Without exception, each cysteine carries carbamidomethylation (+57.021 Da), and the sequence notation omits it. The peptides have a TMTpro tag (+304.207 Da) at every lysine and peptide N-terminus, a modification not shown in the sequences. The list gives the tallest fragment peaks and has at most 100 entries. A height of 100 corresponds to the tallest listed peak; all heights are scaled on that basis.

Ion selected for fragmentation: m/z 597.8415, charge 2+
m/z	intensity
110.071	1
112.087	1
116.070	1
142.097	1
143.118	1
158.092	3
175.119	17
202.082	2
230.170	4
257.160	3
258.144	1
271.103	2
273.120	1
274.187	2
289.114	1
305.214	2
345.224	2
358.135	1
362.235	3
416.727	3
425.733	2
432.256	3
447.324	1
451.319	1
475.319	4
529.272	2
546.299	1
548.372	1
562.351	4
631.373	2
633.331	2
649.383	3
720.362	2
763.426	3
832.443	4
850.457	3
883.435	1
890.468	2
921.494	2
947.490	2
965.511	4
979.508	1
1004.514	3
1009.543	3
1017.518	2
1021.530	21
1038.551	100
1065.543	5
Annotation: y1 (175.119), b3 (562.351), b2 (475.319), b6-H2O (832.443), b5 (763.426), b4 (649.383), b6 (850.457), b1 (362.235), y1-NH3 (158.092), y2-NH3 (257.160), y4 (432.256), b7 (921.494), y7 (720.362), y5-NH3 (529.272), y3 (345.224), b4-H2O (631.373), y6 (633.331), y2 (274.187), tag ion (305.214), int(SSN-H2O) (271.103), y5 (546.299), a2 (447.324), int(NSA) (273.120), int(SSN) (289.114), R-NH3 immonium (112.087), int(SAV) (258.144)
Proposed peptide: GLSSNSAVR (99%)
Modified residues: only the fixed ones
Molecular formula: C43[13C]7H88N14[15N]2O17
Calculated mass: 1193.6689 Da
Explained intensity: 32%
Cleavages seen: 8 of 8
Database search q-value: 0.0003
From protein: CDGSH iron-sulfur domain-containing protein 1 (Cisd1, Q91WS0)
Neutral mass: 1193.668 Da

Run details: Species sampled: Mus musculus. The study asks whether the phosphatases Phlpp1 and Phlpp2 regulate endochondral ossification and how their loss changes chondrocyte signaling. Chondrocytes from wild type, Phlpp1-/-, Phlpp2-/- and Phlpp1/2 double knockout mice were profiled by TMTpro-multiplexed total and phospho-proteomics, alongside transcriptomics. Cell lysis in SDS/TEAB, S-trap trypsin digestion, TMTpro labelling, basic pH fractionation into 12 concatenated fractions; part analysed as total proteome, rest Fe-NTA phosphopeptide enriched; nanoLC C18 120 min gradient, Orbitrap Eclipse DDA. Conditions of this sample: material: chondrocytes; extract: total protein (unenriched); fraction: 01. Proteins were cut into peptides with trypsin.